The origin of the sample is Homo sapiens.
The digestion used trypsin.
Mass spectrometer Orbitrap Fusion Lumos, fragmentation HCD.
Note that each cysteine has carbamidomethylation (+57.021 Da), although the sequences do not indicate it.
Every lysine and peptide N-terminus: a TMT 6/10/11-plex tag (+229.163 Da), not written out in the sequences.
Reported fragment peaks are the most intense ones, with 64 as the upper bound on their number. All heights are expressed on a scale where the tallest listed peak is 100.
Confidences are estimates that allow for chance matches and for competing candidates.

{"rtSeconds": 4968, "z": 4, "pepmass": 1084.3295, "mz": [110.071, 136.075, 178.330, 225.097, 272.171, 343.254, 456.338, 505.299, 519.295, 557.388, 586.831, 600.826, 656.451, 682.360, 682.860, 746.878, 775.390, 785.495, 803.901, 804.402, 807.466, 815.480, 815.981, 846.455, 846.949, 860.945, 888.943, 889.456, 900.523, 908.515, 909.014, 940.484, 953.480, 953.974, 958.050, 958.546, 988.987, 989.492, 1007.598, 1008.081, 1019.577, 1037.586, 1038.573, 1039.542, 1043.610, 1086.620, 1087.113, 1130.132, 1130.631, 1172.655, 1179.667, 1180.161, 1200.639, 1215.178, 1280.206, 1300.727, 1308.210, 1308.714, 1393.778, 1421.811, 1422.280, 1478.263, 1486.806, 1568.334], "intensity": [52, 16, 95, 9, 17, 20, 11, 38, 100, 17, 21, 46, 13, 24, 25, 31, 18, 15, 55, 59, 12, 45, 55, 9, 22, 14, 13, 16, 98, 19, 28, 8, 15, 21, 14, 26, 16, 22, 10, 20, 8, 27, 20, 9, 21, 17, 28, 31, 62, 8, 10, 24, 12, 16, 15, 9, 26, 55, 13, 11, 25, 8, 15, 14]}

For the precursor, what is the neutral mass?
4333.289 Da, which is the difference m/z − 1.00728 multiplied by 4.

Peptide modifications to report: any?
Negative.

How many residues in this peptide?
The peptide has 39 residues.

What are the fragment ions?
272.171	y2+ +PR
815.480	y15++
908.515	y17++ +GE
958.050	y18++ +V
1086.620	y21++ +SAV
1130.132	y22++ +S
1179.667	y23++ +V
1215.178	y24++ +A
1308.210	y26++ +GE
343.254	b1+ +I
456.338	b2+ +L
557.388	b3+ +T
656.451	b4+ +V
785.495	b5+ +E
900.523	b6+ +D
1037.586	b7+ +H
519.295	b7++
1200.639	b8+ +Y
600.826	b8++
682.360	b9++ +Y
746.878	b10++ +E
775.390	b11++ +G
803.901	b12++ +G
888.943	b14++ +IG
953.480	b15++ +E
988.987	b16++ +A
1019.577	b7-H2O+
1172.655	a8+
110.071	imm H
136.075	imm Y
682.860	b9++ 13C
804.402	b12++ 13C
815.981	y15++ 13C
909.014	y17++ 13C
953.974	b15++ 13C
958.546	y18++ 13C
989.492	b16++ 13C
1087.113	y21++ 13C
1130.631	y22++ 13C
1180.161	y23++ 13C
1308.714	y26++ 13C

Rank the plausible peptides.
ILTVEDHYYEGGIGEAVSSAVVGEPGITVTHLAVNRVPR - 0.99

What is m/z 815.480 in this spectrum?
The peak at m/z 815.480 belongs to y15++, i.e. the last 15 residues (PGITVTHLAVNRVPR), charge 2+.